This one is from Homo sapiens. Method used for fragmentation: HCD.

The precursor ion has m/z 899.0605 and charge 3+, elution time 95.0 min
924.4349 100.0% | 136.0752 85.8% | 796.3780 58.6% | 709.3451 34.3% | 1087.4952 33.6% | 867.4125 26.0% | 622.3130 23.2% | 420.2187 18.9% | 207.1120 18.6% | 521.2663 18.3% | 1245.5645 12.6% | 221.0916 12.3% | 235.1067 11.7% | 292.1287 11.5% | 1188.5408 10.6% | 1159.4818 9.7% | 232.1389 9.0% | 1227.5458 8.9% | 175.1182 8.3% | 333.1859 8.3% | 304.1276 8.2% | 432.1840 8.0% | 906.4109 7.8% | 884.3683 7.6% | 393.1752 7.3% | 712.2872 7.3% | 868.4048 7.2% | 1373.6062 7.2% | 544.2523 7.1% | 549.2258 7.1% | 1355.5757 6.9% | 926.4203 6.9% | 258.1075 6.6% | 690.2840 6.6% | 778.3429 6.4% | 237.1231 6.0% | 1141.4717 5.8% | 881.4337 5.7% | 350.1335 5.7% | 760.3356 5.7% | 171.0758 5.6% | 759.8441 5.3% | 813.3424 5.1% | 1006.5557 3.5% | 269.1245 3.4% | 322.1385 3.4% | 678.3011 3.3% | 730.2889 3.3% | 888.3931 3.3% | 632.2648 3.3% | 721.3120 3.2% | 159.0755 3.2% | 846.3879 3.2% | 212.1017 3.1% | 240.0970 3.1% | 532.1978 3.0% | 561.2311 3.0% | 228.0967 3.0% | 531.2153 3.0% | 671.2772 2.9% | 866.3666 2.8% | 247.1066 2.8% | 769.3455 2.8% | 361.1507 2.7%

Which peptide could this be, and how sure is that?
AYGTSSYTAQEYGAGTYGASSTTSTGR (99%)

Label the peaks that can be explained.
136.0752: immonium Y, 159.0755: int GT, 175.1182: y1, 207.1120: a2, 221.0916: int YG, 232.1389: y2, 235.1067: b2, 240.0970: int QE-18, 258.1075: int QE, 292.1287: b3, 304.1276: int YGT-18, 322.1385: int YGT, 333.1859: y3, 350.1335: int EYG, 393.1752: b4, 420.2187: y4, 521.2663: y5, 544.2523: y11^2, 549.2258: b6-18, 622.3130: y6, 709.3451: y7, 712.2872: b7-18, 759.8441: y16-18^2, 760.3356: y16-17^2, 796.3780: y8, 813.3424: b8-18, 867.4125: y9, 884.3683: b9-18, 888.3931: y18-18^2, 924.4349: y10, 1087.4952: y11, 1141.4717: b11-18, 1159.4818: b11, 1188.5408: y12, 1227.5458: y13-18, 1245.5645: y13